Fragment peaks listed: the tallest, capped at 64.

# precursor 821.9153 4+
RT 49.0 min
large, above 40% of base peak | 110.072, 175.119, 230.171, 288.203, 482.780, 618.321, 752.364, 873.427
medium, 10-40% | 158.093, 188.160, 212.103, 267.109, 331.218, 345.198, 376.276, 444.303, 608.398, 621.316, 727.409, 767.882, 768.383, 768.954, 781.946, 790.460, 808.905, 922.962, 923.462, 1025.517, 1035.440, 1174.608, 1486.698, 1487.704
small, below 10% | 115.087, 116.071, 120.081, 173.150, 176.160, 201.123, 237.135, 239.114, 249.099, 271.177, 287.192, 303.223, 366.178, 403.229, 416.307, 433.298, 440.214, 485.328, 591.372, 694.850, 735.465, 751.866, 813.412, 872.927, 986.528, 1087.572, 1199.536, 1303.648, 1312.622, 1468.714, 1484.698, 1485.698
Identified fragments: 175.119 y1 +R | 288.203 y2 +I | 403.229 y3 +D | 727.409 y6 +PNI | 986.528 y9 +GTT | 1087.572 y10 +T | 1174.608 y11 +S | 1303.648 y12 +E | 345.198 b1 +[TMT6plex]-D | 482.780 b4²⁺ +K[TMT6plex]FD | 621.316 b7²⁺ +SCS | 694.850 b8²⁺ +F | 752.364 b9²⁺ +D | 808.905 b10²⁺ +L | 873.427 b11²⁺ +E | 922.962 b12²⁺ +V | 158.093 y1-NH3 | 271.177 y2-NH3 | 1485.698 b9-H2O | 1486.698 b9-NH3 | 212.103 internal-PN | 237.135 internal-VH | 239.114 internal-HE-CO | 249.099 internal-HE-H2O | 267.109 internal-HE | 366.178 internal-EVH | 440.214 internal-PNID | 110.072 immonium H | 120.081 immonium F | 230.171 tag ion | 923.462 b12²⁺ iso1 | 1487.704 b9-NH3 iso1
Putative IDs:
  [TMT6plex]-DK[TMT6plex]FDSCSFDLEVHESTGTTPNIDIR	0.90
Mods: a TMT 6/10/11-plex tag on the N-terminus and a TMT 6/10/11-plex tag on K2 | Matched intensity: 67% | Bonds covered: 16 of 24

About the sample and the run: The sample material stems from Mus musculus. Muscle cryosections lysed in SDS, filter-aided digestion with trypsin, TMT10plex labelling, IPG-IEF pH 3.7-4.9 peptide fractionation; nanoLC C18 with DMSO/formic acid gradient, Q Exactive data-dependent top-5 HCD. The sample: strain: C57BL/6 background; material: tibialis anterior muscle; health: mixed: healthy and Duchenne muscular dystrophy models; time: 80 weeks of age; multiplexed genotypes: wild type, mdx, mdx52 (3 mice each); fraction: IEF fraction 27. Digestion was done with trypsin. The mass spectrometer used was Q Exactive, with HCD as the fragmentation method.